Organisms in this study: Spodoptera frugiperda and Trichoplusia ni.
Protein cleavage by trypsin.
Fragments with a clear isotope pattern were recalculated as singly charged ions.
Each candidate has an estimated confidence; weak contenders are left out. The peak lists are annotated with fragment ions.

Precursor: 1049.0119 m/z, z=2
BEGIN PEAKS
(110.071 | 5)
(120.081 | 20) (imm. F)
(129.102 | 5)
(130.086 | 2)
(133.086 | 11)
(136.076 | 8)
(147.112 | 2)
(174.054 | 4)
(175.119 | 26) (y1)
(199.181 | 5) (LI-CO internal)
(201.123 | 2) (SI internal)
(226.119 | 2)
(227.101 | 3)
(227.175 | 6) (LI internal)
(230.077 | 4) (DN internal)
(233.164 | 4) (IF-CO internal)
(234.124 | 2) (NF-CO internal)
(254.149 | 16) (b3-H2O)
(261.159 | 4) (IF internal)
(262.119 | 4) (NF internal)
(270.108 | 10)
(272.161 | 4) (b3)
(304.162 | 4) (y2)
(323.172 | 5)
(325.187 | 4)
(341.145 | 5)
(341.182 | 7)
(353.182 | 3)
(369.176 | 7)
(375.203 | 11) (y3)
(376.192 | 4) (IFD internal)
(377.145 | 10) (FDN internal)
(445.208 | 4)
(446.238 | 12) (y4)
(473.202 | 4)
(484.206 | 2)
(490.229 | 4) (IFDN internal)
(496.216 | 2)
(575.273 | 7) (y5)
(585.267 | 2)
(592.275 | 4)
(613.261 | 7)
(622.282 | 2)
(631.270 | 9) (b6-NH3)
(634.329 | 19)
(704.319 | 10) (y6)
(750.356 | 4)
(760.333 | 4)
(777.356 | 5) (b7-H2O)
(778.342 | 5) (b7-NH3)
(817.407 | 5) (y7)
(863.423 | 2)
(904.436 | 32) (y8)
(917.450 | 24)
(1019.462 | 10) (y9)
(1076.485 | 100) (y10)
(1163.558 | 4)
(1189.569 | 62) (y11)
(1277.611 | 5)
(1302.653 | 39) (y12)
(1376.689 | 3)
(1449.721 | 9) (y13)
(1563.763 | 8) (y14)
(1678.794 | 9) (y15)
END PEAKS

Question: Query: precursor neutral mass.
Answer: That works out to 2096.009 Da: (m/z − 1.00728) × 2.

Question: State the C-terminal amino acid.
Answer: That is arginine (R).

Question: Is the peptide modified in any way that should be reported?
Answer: Negative.

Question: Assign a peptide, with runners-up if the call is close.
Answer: {"GTIFDNFLIGDSIEEAAER": "99%"}